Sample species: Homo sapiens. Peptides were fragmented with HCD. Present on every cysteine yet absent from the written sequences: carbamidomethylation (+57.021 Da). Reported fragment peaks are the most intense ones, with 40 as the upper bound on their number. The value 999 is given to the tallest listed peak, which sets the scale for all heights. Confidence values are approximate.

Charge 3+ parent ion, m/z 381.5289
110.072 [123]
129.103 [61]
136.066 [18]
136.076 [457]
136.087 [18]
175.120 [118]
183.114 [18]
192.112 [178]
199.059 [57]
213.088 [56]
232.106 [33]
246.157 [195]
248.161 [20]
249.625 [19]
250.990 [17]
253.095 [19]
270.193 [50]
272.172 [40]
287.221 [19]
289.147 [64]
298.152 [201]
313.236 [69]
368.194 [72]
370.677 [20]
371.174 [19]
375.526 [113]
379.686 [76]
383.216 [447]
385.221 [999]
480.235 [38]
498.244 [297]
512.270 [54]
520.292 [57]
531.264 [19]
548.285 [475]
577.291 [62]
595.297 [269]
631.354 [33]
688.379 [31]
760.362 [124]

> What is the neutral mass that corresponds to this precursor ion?
1141.565 Da, from (m/z − 1.00728) × 3.

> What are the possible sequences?
RLDYPDHAR - 99%

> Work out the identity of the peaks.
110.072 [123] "Imm-H"
129.103 [61] "n/a"
136.066 [18] "n/a"
136.076 [457] "Imm-Y"
136.087 [18] "n/a"
175.120 [118] "y1"
183.114 [18] "n/a"
192.112 [178] "y3++"
199.059 [57] "n/a"
213.088 [56] "int(PD)"
232.106 [33] "n/a"
246.157 [195] "y2"
248.161 [20] "n/a"
249.625 [19] "y4++"
250.990 [17] "n/a"
253.095 [19] "int(DH)"
270.193 [50] "b2"
272.172 [40] "n/a"
287.221 [19] "n/a"
289.147 [64] "y5-H2O++"
298.152 [201] "y5++"
313.236 [69] "n/a"
368.194 [72] "b3-NH3"
370.677 [20] "y6-H2O++"
371.174 [19] "y6-NH3++"
375.526 [113] "p-H2O+++"
379.686 [76] "y6++"
383.216 [447] "y3"
385.221 [999] "b3"
480.235 [38] "y4-H2O"
498.244 [297] "y4"
512.270 [54] "n/a"
520.292 [57] "a4"
531.264 [19] "n/a"
548.285 [475] "b4"
577.291 [62] "y5-H2O"
595.297 [269] "y5"
631.354 [33] "n/a"
688.379 [31] "n/a"
760.362 [124] "b6"